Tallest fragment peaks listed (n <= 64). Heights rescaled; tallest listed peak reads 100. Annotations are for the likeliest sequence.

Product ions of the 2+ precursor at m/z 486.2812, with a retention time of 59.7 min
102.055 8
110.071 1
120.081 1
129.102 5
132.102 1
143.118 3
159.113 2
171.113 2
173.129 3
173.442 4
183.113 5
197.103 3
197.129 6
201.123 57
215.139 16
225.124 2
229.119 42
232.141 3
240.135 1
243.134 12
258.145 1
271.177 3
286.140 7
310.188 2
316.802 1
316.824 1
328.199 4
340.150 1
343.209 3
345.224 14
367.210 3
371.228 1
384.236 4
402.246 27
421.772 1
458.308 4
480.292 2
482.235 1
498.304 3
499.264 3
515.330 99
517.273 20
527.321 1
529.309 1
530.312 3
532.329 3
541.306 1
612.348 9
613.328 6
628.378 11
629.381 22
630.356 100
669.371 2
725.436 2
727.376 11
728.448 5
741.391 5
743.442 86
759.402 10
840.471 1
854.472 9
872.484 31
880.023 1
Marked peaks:
| m/z | ion |
|---|---|
| 102.055 | imm(E) |
| 132.102 | y1 |
| 143.118 | int. GI-28 |
| 171.113 | int. GI |
| 201.123 | a2 |
| 215.139 | int. EI-28 |
| 225.124 | int. EI-18 |
| 229.119 | b2 |
| 243.134 | int. EI |
| 271.177 | y2-17 |
| 286.140 | int. IDG |
| 328.199 | y3-17 |
| 345.224 | y3 |
| 384.236 | int. GIGR |
| 458.308 | y4 |
| 498.304 | y5-17 |
| 515.330 | y5 |
| 612.348 | y6-18 |
| 613.328 | y6-17 |
| 630.356 | y6 |
| 725.436 | y7-18 |
| 743.442 | y7 |
| 854.472 | y8-18 |
| 872.484 | y8 |
Potential peptides:
* VEIDGIGRI (99%)
Modifications: none | Chemical formula: C42H74N12O14 | Calculated mass: 970.5447 Da | Mass error: +3.2 ppm | Intensity explained: 75% | Protein: Zinc finger C3H1 domain-containing protein (ZFC3H1, O60293) | Species: Homo sapiens

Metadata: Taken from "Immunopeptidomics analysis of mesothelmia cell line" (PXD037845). The sample originates from Homo sapiens. No protease was used to prepare these peptides. Instrument for these spectra: Orbitrap Fusion.